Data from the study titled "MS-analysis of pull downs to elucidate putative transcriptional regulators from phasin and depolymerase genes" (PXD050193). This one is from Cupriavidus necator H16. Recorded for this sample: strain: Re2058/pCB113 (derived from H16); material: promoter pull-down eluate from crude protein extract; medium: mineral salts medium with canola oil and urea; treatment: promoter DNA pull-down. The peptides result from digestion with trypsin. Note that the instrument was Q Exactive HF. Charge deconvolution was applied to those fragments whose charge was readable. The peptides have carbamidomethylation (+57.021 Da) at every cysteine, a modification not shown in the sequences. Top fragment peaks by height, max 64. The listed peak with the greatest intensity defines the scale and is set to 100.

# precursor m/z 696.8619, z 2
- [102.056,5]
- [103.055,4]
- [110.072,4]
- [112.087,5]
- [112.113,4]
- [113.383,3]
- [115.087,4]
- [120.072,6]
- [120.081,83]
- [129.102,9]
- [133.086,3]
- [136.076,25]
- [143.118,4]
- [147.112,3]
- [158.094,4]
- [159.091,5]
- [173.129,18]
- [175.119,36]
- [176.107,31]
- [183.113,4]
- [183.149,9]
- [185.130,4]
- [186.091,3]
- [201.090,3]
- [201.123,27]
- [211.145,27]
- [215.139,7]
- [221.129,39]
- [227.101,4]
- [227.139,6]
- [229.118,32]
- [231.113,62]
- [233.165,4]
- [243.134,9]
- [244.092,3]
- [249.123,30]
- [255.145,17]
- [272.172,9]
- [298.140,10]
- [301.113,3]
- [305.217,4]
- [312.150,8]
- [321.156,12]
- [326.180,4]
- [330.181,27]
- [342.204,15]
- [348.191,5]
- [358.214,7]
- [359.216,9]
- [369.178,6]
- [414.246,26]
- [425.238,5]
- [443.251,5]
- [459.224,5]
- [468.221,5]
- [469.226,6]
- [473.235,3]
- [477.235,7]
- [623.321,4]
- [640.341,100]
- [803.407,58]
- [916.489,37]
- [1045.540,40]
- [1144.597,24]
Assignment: FTVELYPEAAPR
Match confidence: firm, 99%
Mods: none
Monoisotopic mass: 1391.7085 Da
Matched intensity: 79%
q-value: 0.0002
Protein's organism: Cupriavidus necator
Measured neutral mass: 1391.709 Da
Residues the ladder does not order: F1-T2, P7-E8
Peak assignments: {"175.12": "y1", "272.17": "y2", "414.25": "y4", "640.34": "y6", "803.41": "y7", "916.49": "y8", "1045.54": "y9", "1144.60": "y10", "249.12": "b2", "348.19": "b3", "477.24": "b4", "158.09": "y1-17", "255.15": "y2-17", "326.18": "y3-17", "231.11": "b2-18", "330.18": "b3-18", "459.22": "b4-18", "221.13": "a2", "173.13": "internal-TV-28", "183.11": "internal-TV-18", "201.12": "internal-TV", "215.14": "internal-EL-28", "227.10": "internal-PE", "229.12": "internal-VE", "243.13": "internal-EL", "298.14": "internal-PEA", "342.20": "internal-VEL", "369.18": "internal-PEAA", "443.25": "internal-TVEL", "102.06": "immonium E", "112.09": "immonium R-17", "120.08": "immonium F", "136.08": "immonium Y"}